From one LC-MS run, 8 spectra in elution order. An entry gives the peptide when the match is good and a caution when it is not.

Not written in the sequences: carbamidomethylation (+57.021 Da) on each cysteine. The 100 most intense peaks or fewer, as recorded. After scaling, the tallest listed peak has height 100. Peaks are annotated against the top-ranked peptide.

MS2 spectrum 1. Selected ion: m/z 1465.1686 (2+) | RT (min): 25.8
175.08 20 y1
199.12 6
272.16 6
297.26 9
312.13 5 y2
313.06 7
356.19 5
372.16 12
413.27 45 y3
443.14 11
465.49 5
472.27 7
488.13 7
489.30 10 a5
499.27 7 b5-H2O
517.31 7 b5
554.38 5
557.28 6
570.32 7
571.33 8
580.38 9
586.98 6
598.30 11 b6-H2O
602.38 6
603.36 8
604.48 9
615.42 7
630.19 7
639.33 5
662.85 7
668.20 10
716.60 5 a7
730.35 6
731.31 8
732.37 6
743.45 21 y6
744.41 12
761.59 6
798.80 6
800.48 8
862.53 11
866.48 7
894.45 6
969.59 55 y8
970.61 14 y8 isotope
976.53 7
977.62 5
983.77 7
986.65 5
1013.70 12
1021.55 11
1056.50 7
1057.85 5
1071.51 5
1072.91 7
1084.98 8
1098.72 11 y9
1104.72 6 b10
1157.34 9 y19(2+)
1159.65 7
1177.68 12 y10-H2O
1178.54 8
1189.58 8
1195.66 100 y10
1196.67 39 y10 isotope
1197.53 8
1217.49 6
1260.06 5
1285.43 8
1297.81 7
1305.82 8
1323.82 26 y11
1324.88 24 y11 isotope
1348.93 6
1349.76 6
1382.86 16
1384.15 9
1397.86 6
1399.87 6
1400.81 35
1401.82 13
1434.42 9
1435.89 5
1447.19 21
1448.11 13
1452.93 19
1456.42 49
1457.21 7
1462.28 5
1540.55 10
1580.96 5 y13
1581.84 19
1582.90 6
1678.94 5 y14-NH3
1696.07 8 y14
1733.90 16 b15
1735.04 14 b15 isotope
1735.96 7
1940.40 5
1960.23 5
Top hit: TAEQSVQCSLEDEKKPEPETNDTHR with an M+1 precursor (near certain)

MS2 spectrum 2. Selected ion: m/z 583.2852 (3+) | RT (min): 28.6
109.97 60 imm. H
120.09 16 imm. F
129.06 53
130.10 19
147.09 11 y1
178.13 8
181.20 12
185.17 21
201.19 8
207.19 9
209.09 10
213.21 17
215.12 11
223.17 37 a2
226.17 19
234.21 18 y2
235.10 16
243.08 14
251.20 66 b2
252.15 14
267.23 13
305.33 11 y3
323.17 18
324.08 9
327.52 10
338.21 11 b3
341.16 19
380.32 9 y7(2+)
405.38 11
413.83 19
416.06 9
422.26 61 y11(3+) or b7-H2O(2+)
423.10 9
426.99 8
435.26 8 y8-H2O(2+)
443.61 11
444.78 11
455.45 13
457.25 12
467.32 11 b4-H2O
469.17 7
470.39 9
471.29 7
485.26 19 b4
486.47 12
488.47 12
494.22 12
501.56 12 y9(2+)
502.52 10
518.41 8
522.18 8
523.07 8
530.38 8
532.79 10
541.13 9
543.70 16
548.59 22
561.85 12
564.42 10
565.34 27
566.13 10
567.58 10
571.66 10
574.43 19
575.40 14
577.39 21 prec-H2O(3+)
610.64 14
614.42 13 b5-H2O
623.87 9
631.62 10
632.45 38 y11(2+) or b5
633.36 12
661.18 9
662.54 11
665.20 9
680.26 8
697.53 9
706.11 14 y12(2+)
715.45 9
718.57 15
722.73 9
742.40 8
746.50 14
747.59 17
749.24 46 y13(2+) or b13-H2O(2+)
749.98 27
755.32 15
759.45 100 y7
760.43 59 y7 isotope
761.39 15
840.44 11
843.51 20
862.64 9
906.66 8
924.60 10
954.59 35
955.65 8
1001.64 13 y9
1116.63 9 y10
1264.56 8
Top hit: HLSFFN[+0.9840]NKPNENASK (toss-up); else HLSFFNN[+0.9840]KPNENASK (long shot); else HLSFFNNKPN[+0.9840]ENASK (long shot)

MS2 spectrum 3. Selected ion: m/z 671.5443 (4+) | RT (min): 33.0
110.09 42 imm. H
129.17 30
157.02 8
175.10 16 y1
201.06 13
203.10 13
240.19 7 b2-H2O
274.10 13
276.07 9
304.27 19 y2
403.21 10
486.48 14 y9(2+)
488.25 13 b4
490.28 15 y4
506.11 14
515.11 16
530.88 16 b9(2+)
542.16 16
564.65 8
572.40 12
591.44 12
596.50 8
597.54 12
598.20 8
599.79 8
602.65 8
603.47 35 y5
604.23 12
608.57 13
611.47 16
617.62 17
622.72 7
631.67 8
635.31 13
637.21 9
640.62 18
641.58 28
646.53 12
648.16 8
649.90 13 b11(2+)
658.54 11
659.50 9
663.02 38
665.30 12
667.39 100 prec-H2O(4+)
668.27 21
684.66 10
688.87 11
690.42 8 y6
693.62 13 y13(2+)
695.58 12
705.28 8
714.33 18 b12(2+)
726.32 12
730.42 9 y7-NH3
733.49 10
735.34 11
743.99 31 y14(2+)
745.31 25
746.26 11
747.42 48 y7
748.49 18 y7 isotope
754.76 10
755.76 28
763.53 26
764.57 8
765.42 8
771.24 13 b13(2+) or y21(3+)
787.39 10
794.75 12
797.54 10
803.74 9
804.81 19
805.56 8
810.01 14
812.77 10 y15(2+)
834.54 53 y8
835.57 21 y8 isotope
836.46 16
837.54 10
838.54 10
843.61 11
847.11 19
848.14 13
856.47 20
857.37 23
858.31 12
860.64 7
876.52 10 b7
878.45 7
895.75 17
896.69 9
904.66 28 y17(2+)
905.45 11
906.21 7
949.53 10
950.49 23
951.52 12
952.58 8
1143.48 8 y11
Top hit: KEDDCDLPSHTELN[+0.9840]GHSGSLGEER (very likely)

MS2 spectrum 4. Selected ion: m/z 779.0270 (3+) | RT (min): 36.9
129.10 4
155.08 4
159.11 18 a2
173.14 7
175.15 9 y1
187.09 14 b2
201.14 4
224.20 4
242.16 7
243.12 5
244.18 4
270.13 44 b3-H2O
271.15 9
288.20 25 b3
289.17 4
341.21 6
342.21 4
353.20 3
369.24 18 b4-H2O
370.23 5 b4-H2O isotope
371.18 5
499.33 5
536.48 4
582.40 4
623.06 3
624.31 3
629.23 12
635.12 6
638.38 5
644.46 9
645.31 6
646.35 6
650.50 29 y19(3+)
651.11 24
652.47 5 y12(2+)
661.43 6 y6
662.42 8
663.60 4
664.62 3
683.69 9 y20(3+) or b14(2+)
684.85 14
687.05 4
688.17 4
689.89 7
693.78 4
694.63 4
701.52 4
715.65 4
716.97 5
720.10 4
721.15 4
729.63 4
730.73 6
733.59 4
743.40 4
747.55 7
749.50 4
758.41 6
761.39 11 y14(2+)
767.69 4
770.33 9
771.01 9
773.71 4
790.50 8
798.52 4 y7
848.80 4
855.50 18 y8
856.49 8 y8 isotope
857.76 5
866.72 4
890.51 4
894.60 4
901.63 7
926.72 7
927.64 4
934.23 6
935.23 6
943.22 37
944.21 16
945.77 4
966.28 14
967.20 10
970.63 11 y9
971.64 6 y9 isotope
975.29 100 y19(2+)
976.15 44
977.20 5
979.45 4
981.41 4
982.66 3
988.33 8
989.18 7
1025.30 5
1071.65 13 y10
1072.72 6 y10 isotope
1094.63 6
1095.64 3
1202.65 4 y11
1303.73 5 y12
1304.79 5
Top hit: SVTVPGSEGAM[+15.9949]TMTN[+0.9840]GHSQTVAR (near certain)

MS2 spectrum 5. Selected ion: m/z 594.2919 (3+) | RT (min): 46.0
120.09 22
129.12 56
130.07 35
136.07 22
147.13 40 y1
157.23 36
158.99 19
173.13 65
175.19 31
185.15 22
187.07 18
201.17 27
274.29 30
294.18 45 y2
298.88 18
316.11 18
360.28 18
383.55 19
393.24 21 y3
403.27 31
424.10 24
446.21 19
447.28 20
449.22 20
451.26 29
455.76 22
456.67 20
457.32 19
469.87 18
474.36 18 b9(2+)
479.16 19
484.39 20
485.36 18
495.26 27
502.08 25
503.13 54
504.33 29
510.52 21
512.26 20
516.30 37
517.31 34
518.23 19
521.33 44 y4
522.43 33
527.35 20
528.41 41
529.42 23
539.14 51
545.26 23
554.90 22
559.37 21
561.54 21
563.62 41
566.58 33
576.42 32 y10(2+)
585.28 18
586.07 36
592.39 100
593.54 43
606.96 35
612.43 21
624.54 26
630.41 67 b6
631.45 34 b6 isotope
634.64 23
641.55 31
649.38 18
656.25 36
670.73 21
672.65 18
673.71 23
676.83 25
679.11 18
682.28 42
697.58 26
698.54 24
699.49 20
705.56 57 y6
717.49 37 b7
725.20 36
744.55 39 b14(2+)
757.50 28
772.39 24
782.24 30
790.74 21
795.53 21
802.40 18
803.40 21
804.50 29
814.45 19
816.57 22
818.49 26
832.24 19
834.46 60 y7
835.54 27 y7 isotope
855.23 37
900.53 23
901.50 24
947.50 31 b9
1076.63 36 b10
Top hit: KN[+0.9840]DGTISTEELAQVM[+15.9949]K (very likely)

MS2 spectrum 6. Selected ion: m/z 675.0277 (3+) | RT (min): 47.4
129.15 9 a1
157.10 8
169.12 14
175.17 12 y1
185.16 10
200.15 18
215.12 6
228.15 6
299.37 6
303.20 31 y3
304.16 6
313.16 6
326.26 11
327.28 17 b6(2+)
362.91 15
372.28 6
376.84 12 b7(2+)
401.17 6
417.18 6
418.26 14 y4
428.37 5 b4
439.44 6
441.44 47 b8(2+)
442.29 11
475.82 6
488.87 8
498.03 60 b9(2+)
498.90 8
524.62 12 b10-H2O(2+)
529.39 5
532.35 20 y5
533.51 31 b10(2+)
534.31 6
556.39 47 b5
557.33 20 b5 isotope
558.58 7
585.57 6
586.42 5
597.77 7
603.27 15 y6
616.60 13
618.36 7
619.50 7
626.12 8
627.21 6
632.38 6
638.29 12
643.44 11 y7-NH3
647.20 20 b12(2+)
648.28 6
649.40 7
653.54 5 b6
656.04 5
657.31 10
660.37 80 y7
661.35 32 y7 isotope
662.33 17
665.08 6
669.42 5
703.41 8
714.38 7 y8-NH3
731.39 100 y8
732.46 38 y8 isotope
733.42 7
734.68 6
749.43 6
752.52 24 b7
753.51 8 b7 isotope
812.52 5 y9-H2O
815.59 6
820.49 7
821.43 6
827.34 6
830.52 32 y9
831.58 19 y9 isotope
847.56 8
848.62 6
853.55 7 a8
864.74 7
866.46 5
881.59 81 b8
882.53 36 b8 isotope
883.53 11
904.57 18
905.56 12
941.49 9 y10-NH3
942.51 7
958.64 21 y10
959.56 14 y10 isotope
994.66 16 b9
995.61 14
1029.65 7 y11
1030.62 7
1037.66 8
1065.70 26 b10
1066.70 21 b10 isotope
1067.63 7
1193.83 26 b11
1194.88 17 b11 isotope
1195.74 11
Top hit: RLASQPVELAQVAGANN[+0.9840]GAR (very likely)

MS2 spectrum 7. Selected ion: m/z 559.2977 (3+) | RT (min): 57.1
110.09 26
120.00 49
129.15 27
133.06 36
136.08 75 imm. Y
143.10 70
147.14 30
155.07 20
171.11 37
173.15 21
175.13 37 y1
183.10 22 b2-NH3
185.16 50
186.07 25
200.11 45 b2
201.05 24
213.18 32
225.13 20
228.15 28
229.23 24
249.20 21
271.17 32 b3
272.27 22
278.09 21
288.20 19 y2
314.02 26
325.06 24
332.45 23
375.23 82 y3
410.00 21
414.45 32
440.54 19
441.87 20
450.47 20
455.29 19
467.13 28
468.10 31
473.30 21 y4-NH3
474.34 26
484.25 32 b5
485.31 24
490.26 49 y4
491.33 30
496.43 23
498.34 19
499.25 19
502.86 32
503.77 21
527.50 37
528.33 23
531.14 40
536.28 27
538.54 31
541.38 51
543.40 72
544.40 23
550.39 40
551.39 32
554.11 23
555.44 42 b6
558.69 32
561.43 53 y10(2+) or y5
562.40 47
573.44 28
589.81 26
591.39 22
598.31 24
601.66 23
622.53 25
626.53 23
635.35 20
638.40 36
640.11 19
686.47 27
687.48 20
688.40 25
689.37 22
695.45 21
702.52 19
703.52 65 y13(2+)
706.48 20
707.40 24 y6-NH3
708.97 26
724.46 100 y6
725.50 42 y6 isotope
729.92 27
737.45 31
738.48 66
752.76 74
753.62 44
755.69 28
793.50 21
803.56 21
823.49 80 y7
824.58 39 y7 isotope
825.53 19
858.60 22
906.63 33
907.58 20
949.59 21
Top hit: QAANVAAQVVYAN[+0.9840]SLR (near certain)

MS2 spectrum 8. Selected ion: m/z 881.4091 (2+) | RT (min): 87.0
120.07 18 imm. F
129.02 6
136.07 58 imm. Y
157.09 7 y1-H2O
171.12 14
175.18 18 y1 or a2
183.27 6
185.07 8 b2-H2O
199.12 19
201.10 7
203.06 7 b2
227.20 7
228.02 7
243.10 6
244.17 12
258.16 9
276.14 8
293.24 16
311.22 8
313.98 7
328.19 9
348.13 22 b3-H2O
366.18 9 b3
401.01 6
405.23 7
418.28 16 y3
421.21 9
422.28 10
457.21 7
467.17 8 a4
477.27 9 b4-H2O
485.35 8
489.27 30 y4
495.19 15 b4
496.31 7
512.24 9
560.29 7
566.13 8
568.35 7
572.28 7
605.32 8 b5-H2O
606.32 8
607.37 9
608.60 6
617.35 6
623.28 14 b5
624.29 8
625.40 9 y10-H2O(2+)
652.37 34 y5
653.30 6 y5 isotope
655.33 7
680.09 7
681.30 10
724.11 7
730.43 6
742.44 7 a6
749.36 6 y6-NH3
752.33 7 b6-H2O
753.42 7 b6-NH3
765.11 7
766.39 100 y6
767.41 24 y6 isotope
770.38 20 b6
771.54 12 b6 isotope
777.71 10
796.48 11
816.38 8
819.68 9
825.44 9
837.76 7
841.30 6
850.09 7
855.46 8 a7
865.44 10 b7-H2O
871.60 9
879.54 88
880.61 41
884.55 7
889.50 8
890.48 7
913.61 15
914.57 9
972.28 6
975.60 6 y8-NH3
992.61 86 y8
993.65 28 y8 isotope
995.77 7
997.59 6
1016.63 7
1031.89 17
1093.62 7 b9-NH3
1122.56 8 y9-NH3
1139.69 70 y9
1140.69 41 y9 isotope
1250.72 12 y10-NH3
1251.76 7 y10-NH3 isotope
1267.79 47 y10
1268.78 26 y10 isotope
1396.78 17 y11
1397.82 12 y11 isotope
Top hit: N[+0.9840]SYEQFLINYANER (near certain)

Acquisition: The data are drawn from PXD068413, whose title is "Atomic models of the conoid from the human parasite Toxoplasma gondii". This sample is of Toxoplasma gondii origin. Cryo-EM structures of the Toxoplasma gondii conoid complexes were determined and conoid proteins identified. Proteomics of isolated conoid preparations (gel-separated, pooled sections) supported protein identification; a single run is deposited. Peptides were generated by digestion with trypsin. MS used: Orbitrap Eclipse. Low-resolution MS/MS; allow 0.5 m/z on fragment masses.